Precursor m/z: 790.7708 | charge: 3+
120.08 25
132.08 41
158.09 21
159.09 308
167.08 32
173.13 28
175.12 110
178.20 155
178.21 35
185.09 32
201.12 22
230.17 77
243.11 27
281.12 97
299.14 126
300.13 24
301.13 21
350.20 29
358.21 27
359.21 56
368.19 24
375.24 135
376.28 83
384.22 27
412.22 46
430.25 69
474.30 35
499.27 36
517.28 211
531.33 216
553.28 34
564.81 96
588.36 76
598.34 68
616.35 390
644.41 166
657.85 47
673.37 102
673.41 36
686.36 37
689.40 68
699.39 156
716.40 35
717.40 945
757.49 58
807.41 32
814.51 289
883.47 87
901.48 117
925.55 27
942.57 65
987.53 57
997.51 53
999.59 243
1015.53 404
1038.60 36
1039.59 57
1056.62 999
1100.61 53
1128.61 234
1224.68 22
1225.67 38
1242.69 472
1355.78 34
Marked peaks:
175.12 → y1 +R
375.24 → y3 +SI
474.30 → y4 +V
531.33 → y5 +G
644.41 → y6 +L
757.49 → y7 +L
814.51 → y8 +G
942.57 → y9 +Q
999.59 → y10 +G
1056.62 → y11 +G
1242.69 → y12 +W
1355.78 → y13 +L
359.21 → b1 +(tmt)-E
430.25 → b2 +A
517.28 → b3 +S
616.35 → b4 +V
717.40 → b5 +T
901.48 → b7 +PS
1015.53 → b8 +N
1128.61 → b9 +L
158.09 → y1-17
358.21 → y3-17
925.55 → y9-17
1038.60 → y11-18
1039.59 → y11-17
1224.68 → y12-18
1225.67 → y12-17
499.27 → b3-18
598.34 → b4-18
699.39 → b5-18
883.47 → b7-18
997.51 → b8-18
588.36 → a4
689.40 → a5
987.53 → a8
1100.61 → a9
167.08 → internal PS-18
173.13 → internal VT-28
185.09 → internal PS
201.12 → internal VT
243.11 → internal GGQ
281.12 → internal PSN-18
299.14 → internal PSN
300.13 → internal GGQG
301.13 → internal WGG
412.22 → internal PSNL
159.09 → imm W
230.17 → cleaved tag
ID: (tmt)-EASVTPSNLWGGQGLLGVSIR - almost certain
Calculated mass: 2369.2906 Da; Mass error: -0.0 ppm; Matched intensity: 89%; Backbone bonds with an ion: 18 of 20; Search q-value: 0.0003; From protein: Golgi reassembly-stacking protein 2 (Gorasp2, Q99JX3); Protein positions: 81-101; Neutral mass: 2369.291 Da

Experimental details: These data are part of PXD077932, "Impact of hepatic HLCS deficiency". The sample was obtained from Mus musculus. Experimental condition: run type: fraction series; material: liver; genotype: Hlcs floxed; time: 24 h fasted; tmt mix: eGFP-injected control and iCre-injected Hlcs liver knockout; fraction: 9. Protease: trypsin. Fragmentation: HCD; instrument: Orbitrap Fusion Lumos.